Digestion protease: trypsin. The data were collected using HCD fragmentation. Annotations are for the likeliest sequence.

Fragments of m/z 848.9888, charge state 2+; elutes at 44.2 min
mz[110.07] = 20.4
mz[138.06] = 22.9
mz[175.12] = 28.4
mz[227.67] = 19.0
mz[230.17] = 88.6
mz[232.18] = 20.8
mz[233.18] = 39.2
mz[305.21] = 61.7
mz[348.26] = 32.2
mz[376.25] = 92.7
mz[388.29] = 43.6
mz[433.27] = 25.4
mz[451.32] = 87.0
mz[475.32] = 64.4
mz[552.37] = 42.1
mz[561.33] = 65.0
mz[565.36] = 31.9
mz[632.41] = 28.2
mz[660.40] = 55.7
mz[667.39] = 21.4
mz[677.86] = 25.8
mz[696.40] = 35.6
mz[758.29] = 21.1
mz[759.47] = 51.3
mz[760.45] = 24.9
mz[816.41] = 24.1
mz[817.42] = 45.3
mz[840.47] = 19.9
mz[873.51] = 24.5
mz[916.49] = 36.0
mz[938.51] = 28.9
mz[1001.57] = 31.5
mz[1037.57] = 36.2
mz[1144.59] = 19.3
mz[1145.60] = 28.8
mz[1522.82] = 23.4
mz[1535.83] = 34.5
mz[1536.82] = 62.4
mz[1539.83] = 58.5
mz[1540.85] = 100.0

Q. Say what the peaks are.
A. 451.32 (y1) | 565.36 (y2) | 696.40 (y3) | 938.51 (y5) | 1037.57 (y6) | 376.25 (b1) | 433.27 (b2) | 561.33 (b3) | 660.40 (b4) | 759.47 (b5) | 873.51 (b6) | 1001.57 (b7) | 348.26 (a1) | 632.41 (a4) | 840.47 (parent-NH3²⁺) | 305.21 (tag ion)

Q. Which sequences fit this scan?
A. [TMTpro]-AGQVVNQMNK[TMTpro] (99%)